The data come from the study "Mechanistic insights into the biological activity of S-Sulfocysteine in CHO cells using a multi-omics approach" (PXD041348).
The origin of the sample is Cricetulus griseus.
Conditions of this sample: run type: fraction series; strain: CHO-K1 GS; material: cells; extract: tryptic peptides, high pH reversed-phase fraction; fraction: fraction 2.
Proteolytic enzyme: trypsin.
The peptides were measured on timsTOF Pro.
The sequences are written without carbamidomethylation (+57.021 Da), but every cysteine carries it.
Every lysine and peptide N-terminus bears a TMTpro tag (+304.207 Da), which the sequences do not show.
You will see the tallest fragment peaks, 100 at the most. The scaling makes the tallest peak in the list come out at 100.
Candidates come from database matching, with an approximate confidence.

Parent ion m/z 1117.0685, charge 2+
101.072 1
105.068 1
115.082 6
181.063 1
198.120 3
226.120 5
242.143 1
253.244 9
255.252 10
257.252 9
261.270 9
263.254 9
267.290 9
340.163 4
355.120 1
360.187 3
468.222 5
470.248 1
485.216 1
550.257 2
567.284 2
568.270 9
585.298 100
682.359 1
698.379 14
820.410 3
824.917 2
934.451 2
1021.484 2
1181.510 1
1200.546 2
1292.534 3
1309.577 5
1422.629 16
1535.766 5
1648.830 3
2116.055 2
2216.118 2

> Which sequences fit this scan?
NTNDANSCQIIIPQNQV (confidence 99%)

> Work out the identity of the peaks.
mz,ion
360.187,y3 +NQV
585.298,y5 +PQ
698.379,y6 +I
820.410,b5
934.451,b6 +N
1021.484,b7 +S
1181.510,b8 +C
1309.577,b9 +Q
1535.766,b11 +II
1648.830,b12 +I
2116.055,b16
568.270,y5-NH3
1292.534,b9-NH3
226.120,int. PQ
340.163,int. PQN
468.222,int. PQNQ
101.072,imm. Q

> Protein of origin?
Rab GDP dissociation inhibitor (Gdi1, A0A8C2MQH3), residues 310 to 326 (other genes whose proteins hold it: 4).

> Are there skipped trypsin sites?
None.

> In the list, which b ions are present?
b5, b6, b7, b8, b9, b11, b12 and b16.